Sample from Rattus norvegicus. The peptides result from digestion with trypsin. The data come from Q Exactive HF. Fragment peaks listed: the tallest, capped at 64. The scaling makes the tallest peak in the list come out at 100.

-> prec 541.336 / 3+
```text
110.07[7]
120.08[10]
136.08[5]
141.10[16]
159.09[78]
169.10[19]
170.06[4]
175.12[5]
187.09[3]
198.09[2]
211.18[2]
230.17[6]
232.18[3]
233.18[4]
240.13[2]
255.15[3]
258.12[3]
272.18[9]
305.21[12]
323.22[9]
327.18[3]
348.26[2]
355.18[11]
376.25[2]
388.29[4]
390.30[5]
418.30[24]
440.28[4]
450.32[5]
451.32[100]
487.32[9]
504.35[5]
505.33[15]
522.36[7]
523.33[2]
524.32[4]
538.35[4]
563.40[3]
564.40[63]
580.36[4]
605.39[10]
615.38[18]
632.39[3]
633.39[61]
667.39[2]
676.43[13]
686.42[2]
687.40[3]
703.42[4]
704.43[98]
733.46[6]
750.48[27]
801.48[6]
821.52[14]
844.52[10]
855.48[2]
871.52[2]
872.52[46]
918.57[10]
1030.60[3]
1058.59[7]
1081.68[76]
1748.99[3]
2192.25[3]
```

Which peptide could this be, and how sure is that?
[TMTpro]-LSQAPAWIK[TMTpro], 0.99

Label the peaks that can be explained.
* 451.32 = y(1)
* 564.40 = y(2)
* 750.48 = y(3)
* 821.52 = y(4)
* 918.57 = y(5)
* 418.30 = b(1)
* 505.33 = b(2)
* 633.39 = b(3)
* 704.43 = b(4)
* 801.48 = b(5)
* 872.52 = b(6)
* 1058.59 = b(7)
* 733.46 = y(3)-NH3
* 487.32 = b(2)-H2O
* 615.38 = b(3)-H2O
* 686.42 = b(4)-H2O
* 687.40 = b(4)-NH3
* 855.48 = b(6)-NH3
* 390.30 = a(1)
* 605.39 = a(3)
* 676.43 = a(4)
* 844.52 = a(6)
* 1030.60 = a(7)
* 141.10 = int. AP-CO
* 169.10 = int. AP
* 240.13 = int. APA
* 258.12 = int. AW
* 355.18 = int. PAW
* 159.09 = immonium W
* 305.21 = cleaved tag